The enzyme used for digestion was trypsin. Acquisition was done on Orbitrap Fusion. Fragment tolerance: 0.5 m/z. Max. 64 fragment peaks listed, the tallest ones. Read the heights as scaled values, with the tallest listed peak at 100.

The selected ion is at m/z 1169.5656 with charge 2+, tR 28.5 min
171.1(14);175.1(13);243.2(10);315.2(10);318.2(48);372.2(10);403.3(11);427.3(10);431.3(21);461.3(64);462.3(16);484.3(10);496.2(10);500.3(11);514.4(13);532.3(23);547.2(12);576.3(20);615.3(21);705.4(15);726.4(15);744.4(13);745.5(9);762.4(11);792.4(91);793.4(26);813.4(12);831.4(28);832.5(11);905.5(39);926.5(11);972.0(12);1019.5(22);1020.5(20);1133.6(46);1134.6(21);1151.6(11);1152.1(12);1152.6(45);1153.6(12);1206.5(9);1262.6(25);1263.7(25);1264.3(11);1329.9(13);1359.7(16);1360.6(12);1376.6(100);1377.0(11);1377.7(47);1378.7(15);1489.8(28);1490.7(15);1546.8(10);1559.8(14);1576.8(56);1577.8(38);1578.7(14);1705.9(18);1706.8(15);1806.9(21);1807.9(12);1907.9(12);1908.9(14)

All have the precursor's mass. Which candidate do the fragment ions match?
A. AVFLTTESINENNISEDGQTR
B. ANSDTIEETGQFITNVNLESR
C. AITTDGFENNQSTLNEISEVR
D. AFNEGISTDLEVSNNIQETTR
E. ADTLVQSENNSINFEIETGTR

Final answer: A, AVFLTTESINENNISEDGQTR.

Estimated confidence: 0.99
Explained peaks: {"171.1": "b2+", "175.1": "y1+", "318.2": "b3+", "403.3": "a4+", "431.3": "b4+", "461.3": "y4+", "462.3": "y4+ isotope", "514.4": "b5-H2O+", "532.3": "b5+", "576.3": "y5+", "615.3": "b6-H2O+", "705.4": "y6+", "744.4": "b7-H2O+", "762.4": "b7+", "792.4": "y7+", "793.4": "y7+ isotope", "831.4": "b8-H2O+", "832.5": "b8-H2O+ isotope", "905.5": "y8+", "1019.5": "y9+", "1133.6": "y10+", "1134.6": "y10+ isotope", "1262.6": "y11+", "1359.7": "y12-NH3+", "1360.6": "y12-NH3+ isotope", "1376.6": "y12+", "1489.8": "y13+", "1490.7": "y13+ isotope", "1546.8": "b14+", "1559.8": "y14-NH3+", "1576.8": "y14+", "1577.8": "y14+ isotope", "1705.9": "y15+", "1706.8": "y15+ isotope", "1806.9": "y16+", "1807.9": "y16+ isotope", "1907.9": "y17+", "1908.9": "y17+ isotope"}